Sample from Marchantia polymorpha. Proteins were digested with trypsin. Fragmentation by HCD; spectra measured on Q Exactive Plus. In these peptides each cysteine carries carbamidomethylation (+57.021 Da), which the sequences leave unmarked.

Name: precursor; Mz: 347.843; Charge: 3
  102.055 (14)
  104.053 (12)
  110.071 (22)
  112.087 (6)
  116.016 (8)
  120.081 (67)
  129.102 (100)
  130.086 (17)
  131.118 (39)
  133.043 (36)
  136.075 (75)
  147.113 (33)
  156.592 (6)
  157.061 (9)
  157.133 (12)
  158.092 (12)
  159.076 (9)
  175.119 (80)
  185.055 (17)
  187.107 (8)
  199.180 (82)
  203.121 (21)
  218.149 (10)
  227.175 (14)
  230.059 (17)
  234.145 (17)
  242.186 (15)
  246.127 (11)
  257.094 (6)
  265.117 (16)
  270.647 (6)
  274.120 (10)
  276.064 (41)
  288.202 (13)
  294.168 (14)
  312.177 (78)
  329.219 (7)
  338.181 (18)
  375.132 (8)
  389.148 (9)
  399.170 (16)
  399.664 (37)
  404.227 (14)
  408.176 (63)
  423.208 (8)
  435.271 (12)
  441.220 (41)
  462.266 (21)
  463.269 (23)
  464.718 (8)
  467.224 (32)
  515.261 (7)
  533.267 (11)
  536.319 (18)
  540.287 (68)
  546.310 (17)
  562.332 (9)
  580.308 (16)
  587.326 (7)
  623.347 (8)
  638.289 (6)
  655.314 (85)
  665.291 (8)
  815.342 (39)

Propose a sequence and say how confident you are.
1. LLCDVEHR (prob. 99%)

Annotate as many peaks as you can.
175.119	y1 +R
312.177	y2 +H
156.592	y2^2
441.220	y3 +E
540.287	y4 +V
270.647	y4^2
655.314	y5 +D
815.342	y6 +C
408.176	y6^2
464.718	y7^2 +L
227.175	b2 +LL
158.092	y1-NH3
294.168	y2-H2O
423.208	y3-H2O
638.289	y5-NH3
399.170	y6-H2O^2
399.664	y6-NH3^2
199.180	a2
246.127	int LC-CO
274.120	int LC
276.064	int CD
375.132	int CDV
389.148	int LCD
102.055	E immonium
110.071	H immonium
112.087	R-NH3 immonium
133.043	C(cam) immonium